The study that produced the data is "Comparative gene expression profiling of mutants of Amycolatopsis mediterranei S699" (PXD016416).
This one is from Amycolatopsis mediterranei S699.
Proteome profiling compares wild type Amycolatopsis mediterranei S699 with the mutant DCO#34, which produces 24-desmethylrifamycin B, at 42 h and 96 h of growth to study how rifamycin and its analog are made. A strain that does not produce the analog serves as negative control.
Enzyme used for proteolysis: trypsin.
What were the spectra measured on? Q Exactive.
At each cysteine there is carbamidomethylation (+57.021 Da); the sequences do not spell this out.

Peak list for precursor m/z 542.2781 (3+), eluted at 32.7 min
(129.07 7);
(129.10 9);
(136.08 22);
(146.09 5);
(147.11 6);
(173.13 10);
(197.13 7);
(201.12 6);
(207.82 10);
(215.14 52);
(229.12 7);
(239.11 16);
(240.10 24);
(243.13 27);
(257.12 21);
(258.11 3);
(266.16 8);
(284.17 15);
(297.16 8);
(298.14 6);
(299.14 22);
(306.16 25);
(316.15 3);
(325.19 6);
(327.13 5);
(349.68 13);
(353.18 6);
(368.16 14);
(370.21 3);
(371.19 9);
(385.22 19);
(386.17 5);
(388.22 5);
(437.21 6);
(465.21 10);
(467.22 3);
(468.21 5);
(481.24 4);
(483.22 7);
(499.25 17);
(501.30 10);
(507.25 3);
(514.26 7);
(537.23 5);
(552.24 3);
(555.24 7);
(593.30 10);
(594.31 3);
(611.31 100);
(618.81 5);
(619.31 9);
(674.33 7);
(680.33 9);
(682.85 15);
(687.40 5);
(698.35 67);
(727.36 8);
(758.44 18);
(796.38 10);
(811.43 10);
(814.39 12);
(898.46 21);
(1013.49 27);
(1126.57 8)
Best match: LEQQIDSLSPETHK - 99%
Chemical formula: C69H113N19O26; Calculated monoisotopic mass: 1623.8104 Da; Cleavages seen: 12 of 13; From protein: Polyribonucleotide nucleotidyltransferase (pnp, A0A9R0UBP2); Taxon: Amycolatopsis mediterranei; Residues the ladder does not order: L1-E2
Assigned peaks:
- 147.11: y1
- 284.17: y2
- 385.22: y3
- 514.26: y4
- 611.31: y5
- 306.16: y5++
- 698.35: y6
- 349.68: y6++
- 811.43: y7
- 898.46: y8
- 1013.49: y9
- 507.25: y9++
- 1126.57: y10
- 243.13: b2
- 371.19: b3
- 499.25: b4
- 727.36: b6
- 814.39: b7
- 129.10: y1-H2O
- 266.16: y2-H2O
- 593.30: y5-H2O
- 297.16: y5-H2O++
- 680.33: y6-H2O
- 619.31: y11-NH3++
- 682.85: y12-H2O++
- 353.18: b3-H2O
- 481.24: b4-H2O
- 796.38: b7-H2O
- 215.14: a2
- 173.13: internal-SL-CO
- 201.12: internal-SL
- 229.12: internal-ID
- 239.11: internal-TH
- 240.10: internal-EQ-H2O
- 257.12: internal-QQ
- 258.11: internal-EQ
- 298.14: internal-IDS-H2O
- 316.15: internal-IDS
- 368.16: internal-ETH
- 370.21: internal-QQI
- 386.17: internal-EQQ
- 465.21: internal-PETH